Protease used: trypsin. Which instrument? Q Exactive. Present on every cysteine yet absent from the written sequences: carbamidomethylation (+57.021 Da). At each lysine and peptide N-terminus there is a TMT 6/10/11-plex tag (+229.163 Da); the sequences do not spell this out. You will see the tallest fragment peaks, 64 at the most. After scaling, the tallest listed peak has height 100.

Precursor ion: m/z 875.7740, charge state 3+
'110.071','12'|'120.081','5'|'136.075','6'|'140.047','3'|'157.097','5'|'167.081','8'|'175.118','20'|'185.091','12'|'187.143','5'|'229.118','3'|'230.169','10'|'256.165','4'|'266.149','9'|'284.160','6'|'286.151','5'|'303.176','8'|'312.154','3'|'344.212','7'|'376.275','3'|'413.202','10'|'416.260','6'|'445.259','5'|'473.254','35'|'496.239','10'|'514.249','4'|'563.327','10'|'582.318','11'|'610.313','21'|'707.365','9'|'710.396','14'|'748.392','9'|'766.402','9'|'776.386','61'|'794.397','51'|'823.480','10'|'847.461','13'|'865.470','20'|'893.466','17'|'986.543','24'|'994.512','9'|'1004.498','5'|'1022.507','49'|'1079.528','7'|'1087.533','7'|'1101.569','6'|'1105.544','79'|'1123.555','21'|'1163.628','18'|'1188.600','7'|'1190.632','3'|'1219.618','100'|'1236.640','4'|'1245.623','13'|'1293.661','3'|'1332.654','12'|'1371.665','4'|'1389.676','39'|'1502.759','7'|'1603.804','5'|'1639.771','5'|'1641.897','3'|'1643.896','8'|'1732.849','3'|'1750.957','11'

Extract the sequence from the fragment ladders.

With m/z 875.7740 and charge 3+, the precursor has a neutral mass of 2624.300 Da.

From a start of water plus a proton (19.018), the y ions read from the C-terminal end:
y1 175.118: +156.100 = R
y2 303.176: +128.058 = Q
y3 416.260: +113.084 = L/I
y4 563.327: +147.067 = F
y5 710.396: +147.069 = F
y6 823.480: +113.084 = L/I
y7 986.543: +163.063 = Y
y8 1101.569: +115.026 = D
y9 1188.600: +87.031 = S
y10 1245.623: +57.023 = G
y11 1332.654: +87.031 = S
y12 1389.676: +57.022 = G
y13 1502.759: +113.083 = L/I
y14 1603.804: +101.045 = T
y15 1732.849: +129.045 = E
The last y ion falls 892.46 short of MH+, which corresponds to an open gap

b series (read from the N-terminus; start 1.007, a proton):
b1 344.212: +343.205 = N with the terminal +229.16
b2 473.254: +129.042 = E
b3 610.313: +137.059 = H
b4 707.365: +97.052 = P
b5 794.397: +87.032 = S
b6 893.466: +99.069 = V
b7 1022.507: +129.041 = E
b8 1123.555: +101.048 = T
b9 1236.640: +113.085 = L/I
b10 1293.661: +57.021 = G
b 1639.771: +346.110 = a mass that would fit C(+57.02) + W

The peptide that matches is NEHPSVETIGSGSDYLFFIQR, with a calculated mass of 2624.307 Da. These steps cannot tell L from I.

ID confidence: high, 99%
Labelled peaks: H immonium at 110.071, F immonium at 120.081, Y immonium at 136.075, int(PS-28) at 157.097, int(PS-18) at 167.081, y1 at 175.118, int(PS) at 185.091, int(VE) at 229.118, tag ion at 230.169, int(PSV-18) at 266.149, int(PSV) at 284.160, y2-17 at 286.151, y2 at 303.176, b1 at 344.212, int(PSVE) at 413.202, y3 at 416.260, a2 at 445.259, b2 at 473.254, int(PSVET) at 514.249, y4 at 563.327, a3 at 582.318, b3 at 610.313, b4 at 707.365, y5 at 710.396, a5 at 766.402, b5-18 at 776.386, b5 at 794.397, y6 at 823.480, a6 at 865.470, b6 at 893.466, y7 at 986.543, a7 at 994.512, b7-18 at 1004.498, b7 at 1022.507, y8 at 1101.569, b8 at 1123.555, y9 at 1188.600, b9-17 at 1219.618, b9 at 1236.640, y10 at 1245.623, b10 at 1293.661, y11 at 1332.654, y12-18 at 1371.665, y12 at 1389.676, y13 at 1502.759, y14 at 1603.804, b14 at 1639.771, y15 at 1732.849